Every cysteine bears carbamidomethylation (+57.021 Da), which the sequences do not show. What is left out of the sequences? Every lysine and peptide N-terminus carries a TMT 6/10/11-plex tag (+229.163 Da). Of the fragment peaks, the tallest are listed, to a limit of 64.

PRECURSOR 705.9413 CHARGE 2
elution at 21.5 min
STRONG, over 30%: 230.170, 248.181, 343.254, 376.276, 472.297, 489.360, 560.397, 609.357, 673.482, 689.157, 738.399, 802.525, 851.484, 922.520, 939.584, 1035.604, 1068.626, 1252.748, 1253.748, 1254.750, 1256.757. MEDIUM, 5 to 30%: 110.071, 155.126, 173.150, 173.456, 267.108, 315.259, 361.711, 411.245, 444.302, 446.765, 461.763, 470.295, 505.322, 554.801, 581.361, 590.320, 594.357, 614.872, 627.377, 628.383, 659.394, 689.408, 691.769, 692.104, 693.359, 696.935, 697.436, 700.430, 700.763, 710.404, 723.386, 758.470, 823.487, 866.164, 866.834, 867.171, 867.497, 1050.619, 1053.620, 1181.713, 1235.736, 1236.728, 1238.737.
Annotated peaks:
mz,ion
376.276,y1 +K
489.360,y2 +I
560.397,y3 +A
673.482,y4 +L
802.525,y5 +E
939.584,y6 +H
470.295,y6++
1068.626,y7 +E
343.254,b1 +L
472.297,b2 +E
609.357,b3 +H
738.399,b4 +E
851.484,b5 +L
922.520,b6 +A
461.763,b6++
1035.604,b7 +I
1050.619,y7-H2O
315.259,a1
444.302,a2
581.361,a3
710.404,a4
823.487,a5
696.935,p-H2O++
267.108,internal EH
110.071,H immonium
230.170,tag ion
697.436,p-H2O++ 13C
Candidate sequences:
#1 LEHELAIK (prob. 0.99)
Mods: only the fixed ones; Chemical formula: C59[13C]8H113N13[15N]2O17; Error: +2.3 ppm; Intensity explained: 62%; Bond coverage: 7 of 7; Protein: Tektin-5 (TEKT5, Q96M29); Position in protein: 450-457; Stretches of unproven order: none

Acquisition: The material is from Homo sapiens. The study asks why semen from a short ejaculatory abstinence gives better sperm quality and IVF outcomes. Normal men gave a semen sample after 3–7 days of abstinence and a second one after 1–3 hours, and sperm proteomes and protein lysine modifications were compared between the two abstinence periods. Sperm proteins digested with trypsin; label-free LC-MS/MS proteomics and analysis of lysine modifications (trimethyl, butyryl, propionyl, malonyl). Sample conditions: material: sperm from semen; clinical group: normal. The proteins underwent trypsin digestion. Instrument: Orbitrap Fusion, HCD.